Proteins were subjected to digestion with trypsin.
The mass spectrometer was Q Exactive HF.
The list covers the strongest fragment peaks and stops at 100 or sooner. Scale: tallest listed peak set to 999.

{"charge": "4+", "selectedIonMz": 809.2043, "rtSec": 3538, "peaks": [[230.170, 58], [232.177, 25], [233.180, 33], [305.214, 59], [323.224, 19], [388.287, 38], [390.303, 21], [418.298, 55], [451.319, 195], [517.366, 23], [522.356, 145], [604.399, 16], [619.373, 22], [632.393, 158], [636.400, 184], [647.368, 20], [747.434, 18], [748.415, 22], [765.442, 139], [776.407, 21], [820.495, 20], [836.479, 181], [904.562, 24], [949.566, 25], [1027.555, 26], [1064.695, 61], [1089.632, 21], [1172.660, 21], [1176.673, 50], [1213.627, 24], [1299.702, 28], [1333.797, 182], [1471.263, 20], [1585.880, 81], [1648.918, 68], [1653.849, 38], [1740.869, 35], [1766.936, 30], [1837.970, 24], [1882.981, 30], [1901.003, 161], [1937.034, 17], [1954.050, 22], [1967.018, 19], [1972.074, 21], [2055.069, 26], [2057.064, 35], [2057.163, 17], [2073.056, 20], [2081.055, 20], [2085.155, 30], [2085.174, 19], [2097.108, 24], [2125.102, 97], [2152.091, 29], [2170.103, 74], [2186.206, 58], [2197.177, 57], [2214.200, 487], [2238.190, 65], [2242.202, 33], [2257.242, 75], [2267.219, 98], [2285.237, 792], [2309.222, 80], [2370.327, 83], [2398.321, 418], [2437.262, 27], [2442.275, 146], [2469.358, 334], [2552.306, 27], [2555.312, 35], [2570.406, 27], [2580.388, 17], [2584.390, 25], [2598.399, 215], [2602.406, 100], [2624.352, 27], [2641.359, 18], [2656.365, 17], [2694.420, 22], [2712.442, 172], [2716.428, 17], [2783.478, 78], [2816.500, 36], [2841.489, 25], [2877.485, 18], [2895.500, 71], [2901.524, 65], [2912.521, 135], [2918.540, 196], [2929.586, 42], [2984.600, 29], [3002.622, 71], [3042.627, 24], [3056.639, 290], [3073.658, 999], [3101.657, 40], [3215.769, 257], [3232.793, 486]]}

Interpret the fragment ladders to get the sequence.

From precursor m/z 809.2043 and charge 4+, the neutral mass comes to 3232.788 Da.

y ladder (C-terminus first), start = water + proton (19.018):
y1 451.319: +432.301 = K(+304.21)
y2 522.356: +71.037 = A
y3 636.400: +114.044 = N
y4 765.442: +129.042 = E
y5 836.479: +71.037 = A
y6 949.566: +113.087 = L/I
y ion 1648.918: +699.352 = a gap, left open
y ion 1901.003: +252.085 = possibly D + H
y ion 2073.056: +172.053 = possibly D + G
y ion 2170.103: +97.047 = P
y ion 2602.406: +432.303 = K(+304.21)
y ion 2816.500: +214.094 = possibly D + V
Step from the final y ion to the whole peptide (MH+): 417.30 = L/I with the terminal +304.21

Here is the b series, read from the N-terminus and starting from a proton (1.007):
b1 418.298: +417.291 = L/I with the terminal +304.21
b2 517.366: +99.068 = V
b3 632.393: +115.027 = D
b4 1064.695: +432.302 = K(+304.21)
b ion 1333.797: +269.102 = a gap, left open
b ion 1585.880: +252.083 = possibly D + H
b ion 1972.074: +386.194 = a gap, left open
b ion 2085.155: +113.081 = L/I
b ion 2214.200: +129.045 = E
b ion 2285.237: +71.037 = A
b ion 2398.321: +113.084 = L/I
b ion 2469.358: +71.037 = A
b ion 2598.399: +129.041 = E
b ion 2712.442: +114.043 = N
b ion 2783.478: +71.036 = A
Remaining mass between the last b ion and MH+ - H2O: 432.31 = K(+304.21)

Reading, N- to C-terminus: [+304.2071]-LVDK[+304.2071]P{172.053}{252.083}{386.194}LEALAENAK[+304.2071] (unresolved stretches are given as masses). L stands for leucine or isoleucine, which have the same mass.

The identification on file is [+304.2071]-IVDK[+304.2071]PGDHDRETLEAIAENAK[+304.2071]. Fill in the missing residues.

GD accounts for the 172.053 gap (calc. 172.048).
HD accounts for the 252.083 gap (calc. 252.086).
RET accounts for the 386.194 gap (calc. 386.191).
The peptide's calculated mass is 3232.787 Da.

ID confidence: firm
Annotated peaks:
- 305.214: intact tag
- 390.303: a1
- 418.298: b1
- 451.319: y1
- 517.366: b2
- 522.356: y2
- 604.399: a3
- 619.373: y3-NH3
- 632.393: b3
- 636.400: y3
- 747.434: y4-H2O
- 748.415: y4-NH3
- 765.442: y4
- 836.479: y5
- 949.566: y6
- 1064.695: b4
- 1299.702: b18++
- 1333.797: b7
- 1585.880: b9
- 1648.918: y12
- 1882.981: y14-H2O
- 1901.003: y14
- 1954.050: b12-H2O
- 1972.074: b12
- 2057.163: a13
- 2073.056: y16
- 2085.155: b13
- 2152.091: y17-H2O
- 2170.103: y17
- 2186.206: a14
- 2197.177: b14-NH3
- 2214.200: b14
- 2257.242: a15
- 2267.219: b15-H2O
- 2285.237: b15
- 2370.327: a16
- 2398.321: b16
- 2469.358: b17
- 2570.406: a18
- 2580.388: b18-H2O
- 2584.390: y18-H2O
- 2598.399: b18
- 2602.406: y18
- 2694.420: b19-H2O
- 2712.442: b19
- 2783.478: b20
- 2816.500: y20